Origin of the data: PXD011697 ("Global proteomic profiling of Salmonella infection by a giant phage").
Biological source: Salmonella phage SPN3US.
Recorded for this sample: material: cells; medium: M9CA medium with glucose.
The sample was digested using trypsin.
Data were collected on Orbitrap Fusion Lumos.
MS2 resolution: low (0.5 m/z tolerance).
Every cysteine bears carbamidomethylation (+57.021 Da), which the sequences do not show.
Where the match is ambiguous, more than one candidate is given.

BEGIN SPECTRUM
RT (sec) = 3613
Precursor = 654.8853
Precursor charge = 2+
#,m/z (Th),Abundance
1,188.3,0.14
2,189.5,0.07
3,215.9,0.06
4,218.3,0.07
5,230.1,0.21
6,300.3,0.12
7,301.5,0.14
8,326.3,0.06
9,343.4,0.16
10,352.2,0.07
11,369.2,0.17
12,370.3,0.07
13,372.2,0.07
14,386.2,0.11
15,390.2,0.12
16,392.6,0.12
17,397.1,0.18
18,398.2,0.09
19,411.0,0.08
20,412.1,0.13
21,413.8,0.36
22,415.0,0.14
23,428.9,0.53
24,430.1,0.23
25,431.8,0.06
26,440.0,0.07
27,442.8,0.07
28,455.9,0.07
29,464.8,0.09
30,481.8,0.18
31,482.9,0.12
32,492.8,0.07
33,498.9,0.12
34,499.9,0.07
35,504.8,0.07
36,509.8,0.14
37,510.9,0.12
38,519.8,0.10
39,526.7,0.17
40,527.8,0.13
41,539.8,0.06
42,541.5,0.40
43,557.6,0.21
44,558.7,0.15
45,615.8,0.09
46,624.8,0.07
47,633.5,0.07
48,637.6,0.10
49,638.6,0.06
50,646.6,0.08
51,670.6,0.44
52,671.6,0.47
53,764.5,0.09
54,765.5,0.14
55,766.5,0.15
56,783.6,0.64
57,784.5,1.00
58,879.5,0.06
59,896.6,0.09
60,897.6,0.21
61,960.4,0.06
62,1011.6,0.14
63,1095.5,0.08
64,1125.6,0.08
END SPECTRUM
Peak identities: 557.6 -> y5 | 670.6 -> y6 | 783.6 -> y7 | 392.6 -> y7(2+) | 896.6 -> y8 | 526.7 -> b5 | 440.0 -> y8-H2O(2+)
Hits:
1. LANNIILEPVGR, good, 90%
Modifications: none | Monoisotopic mass: 1307.7561 Da | Error: -0.1 ppm | Share of listed intensity explained: 17% | Measured neutral mass: 1307.756 Da | Stretches of unproven order: L1-N4, E8-R12